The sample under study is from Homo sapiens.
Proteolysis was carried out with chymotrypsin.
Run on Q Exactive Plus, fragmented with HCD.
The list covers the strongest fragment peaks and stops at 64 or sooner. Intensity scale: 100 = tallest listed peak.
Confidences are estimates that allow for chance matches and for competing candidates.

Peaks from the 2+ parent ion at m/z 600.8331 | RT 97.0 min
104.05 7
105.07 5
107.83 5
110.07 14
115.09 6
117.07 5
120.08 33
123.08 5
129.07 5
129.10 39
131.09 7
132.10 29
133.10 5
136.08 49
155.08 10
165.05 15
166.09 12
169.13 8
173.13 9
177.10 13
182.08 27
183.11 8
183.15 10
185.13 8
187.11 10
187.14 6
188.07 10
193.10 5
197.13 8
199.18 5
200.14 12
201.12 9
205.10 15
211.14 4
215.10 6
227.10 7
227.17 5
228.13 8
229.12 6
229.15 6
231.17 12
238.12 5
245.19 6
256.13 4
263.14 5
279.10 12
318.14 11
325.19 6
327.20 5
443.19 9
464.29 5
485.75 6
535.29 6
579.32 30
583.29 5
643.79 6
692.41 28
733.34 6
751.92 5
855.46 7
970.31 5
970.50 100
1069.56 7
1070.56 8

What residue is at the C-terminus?
Leucine or isoleucine, i.e. L/I.

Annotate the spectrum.
132.10 y1, 231.17 y2, 464.29 b4, 579.32 b5, 692.41 b6, 855.46 b7, 970.50 b8, 485.75 b8 2+, 1069.56 b9, 535.29 b9 2+, 136.08 immonium Y, 1070.56 b9 M+1

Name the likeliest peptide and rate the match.
1. RPPLDIYDVL (confidence 0.99)